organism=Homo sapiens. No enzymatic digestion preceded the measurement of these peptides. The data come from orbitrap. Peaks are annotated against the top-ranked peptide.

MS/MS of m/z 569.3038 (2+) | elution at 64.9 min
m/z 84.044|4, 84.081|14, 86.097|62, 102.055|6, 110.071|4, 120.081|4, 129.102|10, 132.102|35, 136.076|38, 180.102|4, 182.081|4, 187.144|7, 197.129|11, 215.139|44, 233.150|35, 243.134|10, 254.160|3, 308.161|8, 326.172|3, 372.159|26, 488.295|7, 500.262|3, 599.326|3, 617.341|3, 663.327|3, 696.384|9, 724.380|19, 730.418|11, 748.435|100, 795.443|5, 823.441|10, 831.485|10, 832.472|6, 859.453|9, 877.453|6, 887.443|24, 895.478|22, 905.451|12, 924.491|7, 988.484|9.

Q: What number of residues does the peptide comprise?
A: The peptide has 9 residues.

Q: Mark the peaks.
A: immonium E-H2O (84.04); immonium L/I (86.10); a_1 (102.06); y_1 (132.10); immonium Y (136.08); a_2 (215.14); y_2 (233.15); b_2 (243.13); int. PR (254.16); b_3-CH4SO (326.17); b_3-H2O (372.16); int. M[Oxidation]PRV (500.26); int. PRVYT (617.34); b_6-H2O (724.38); y_6-H2O (730.42); y_6 (748.44); y_7-H2O (877.45); b_7-H2O (887.44); y_7 (895.48); b_7 (905.45); b_8-H2O (988.48)

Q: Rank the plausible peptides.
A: ELM[Oxidation]PRVYTL
Match probability: 99%
Close rivals: nothing close